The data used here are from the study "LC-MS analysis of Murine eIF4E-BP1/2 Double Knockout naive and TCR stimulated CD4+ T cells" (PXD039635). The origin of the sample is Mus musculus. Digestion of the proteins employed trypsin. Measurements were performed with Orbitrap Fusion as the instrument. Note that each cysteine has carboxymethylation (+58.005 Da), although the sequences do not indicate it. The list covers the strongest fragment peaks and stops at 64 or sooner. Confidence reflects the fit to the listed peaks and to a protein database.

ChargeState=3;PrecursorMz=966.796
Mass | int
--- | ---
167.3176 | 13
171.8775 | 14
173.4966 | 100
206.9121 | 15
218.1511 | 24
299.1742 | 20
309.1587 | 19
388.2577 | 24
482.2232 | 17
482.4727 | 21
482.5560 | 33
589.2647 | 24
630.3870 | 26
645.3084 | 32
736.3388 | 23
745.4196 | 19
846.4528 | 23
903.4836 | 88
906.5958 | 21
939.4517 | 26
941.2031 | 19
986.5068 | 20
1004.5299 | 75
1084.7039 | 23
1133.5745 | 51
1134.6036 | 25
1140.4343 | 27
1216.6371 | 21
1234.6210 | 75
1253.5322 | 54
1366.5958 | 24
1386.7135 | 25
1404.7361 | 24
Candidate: FDPTQFQDCIIQGLTETGTDLEAVAK
Probability correct: 0.99
Theoretical neutral mass: 2897.3641 Da | Share of listed intensity explained: 60% | Bond coverage: 15 of 25 | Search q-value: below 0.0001 | From protein: eIF5-mimic protein 2 (Bzw1, Q9CQC6) | Location: 27-52 | Observed mass: 2897.366 Da
Assignments: y2 = 218.1511 | int(IQG) = 299.1742 | y4 = 388.2577 | b5 = 589.2647 | y6 = 630.3870 | b6 = 736.3388 | y7 = 745.4196 | y8 = 846.4528 | y9 = 903.4836 | y10 = 1004.5299 | y11 = 1133.5745 | b9 = 1140.4343 | y12 = 1234.6210 | b10 = 1253.5322 | b11 = 1366.5958 | y14-H2O = 1386.7135 | y14 = 1404.7361